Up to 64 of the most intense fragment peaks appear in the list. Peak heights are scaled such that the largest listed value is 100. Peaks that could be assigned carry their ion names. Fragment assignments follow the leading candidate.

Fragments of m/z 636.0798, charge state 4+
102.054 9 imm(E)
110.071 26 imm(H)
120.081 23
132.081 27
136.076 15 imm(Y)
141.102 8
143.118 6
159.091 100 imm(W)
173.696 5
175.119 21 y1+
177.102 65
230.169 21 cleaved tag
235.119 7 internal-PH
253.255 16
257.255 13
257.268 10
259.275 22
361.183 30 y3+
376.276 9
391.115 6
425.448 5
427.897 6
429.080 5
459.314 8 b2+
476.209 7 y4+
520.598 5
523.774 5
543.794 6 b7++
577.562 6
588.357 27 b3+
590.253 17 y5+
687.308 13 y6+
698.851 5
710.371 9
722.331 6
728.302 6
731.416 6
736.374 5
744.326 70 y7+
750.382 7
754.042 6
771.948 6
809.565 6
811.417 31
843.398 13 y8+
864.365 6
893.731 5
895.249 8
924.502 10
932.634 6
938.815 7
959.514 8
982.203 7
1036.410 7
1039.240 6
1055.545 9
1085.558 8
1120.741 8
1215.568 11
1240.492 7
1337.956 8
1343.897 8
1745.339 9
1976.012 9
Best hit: TK(tmt)EPHTYLAIEWVGPNDGER
Match probability: 0.99
Modified residues: a TMT 6/10/11-plex tag on K2; Elemental formula: C111[13C]4H174N29[15N]O35; Theoretical neutral mass: 2540.2862 Da; Precursor mass error: +1.5 ppm; Explained intensity: 45%; From protein: NAD(P)H oxidase (H2O2-forming) (MGAL_10B003361, A0A8B6EV54); Order taken from the database: T1-K2, P4-Y7, L8-W12, G18-E19

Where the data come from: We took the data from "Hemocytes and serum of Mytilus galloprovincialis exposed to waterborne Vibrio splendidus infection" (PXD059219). The origin of the sample is Mytilus galloprovincialis. The proteins had been digested by trypsin. The instrument in this experiment was LTQ Orbitrap Elite.